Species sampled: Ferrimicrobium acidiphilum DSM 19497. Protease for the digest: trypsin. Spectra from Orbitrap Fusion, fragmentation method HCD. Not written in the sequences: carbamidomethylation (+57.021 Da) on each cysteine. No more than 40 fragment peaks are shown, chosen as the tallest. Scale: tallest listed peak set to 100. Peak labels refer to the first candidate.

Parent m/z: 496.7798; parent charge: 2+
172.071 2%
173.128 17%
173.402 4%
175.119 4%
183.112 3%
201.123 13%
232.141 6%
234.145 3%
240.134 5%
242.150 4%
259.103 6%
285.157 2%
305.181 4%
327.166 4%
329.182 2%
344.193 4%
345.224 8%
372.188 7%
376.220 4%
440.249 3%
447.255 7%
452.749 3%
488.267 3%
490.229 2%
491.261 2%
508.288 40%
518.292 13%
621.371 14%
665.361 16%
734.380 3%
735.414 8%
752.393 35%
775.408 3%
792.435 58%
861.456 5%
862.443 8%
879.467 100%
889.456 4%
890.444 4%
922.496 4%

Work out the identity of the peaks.
175.119: y(1)+, 232.141: y(2)+, 345.224: y(3)+, 508.288: y(4)+, 621.371: y(5)+, 735.414: y(6)+, 792.435: y(7)+, 879.467: y(8)+, 201.123: b(2)+, 372.188: b(4)+, 491.261: y(4)-NH3+, 775.408: y(7)-NH3+, 861.456: y(8)-H2O+, 862.443: y(8)-NH3+, 183.112: b(2)-H2O+, 240.134: b(3)-H2O+, 173.128: a(2)+, 344.193: a(4)+, 488.267: prec-NH3++, 172.071: internal GN, 259.103: internal SGN, 285.157: internal GNI

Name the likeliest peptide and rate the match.
ISGNIYLGR [confident, 99%]

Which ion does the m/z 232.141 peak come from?
m/z 232.141 represents y(2)+, namely the last 2 residues (GR), charge 1+.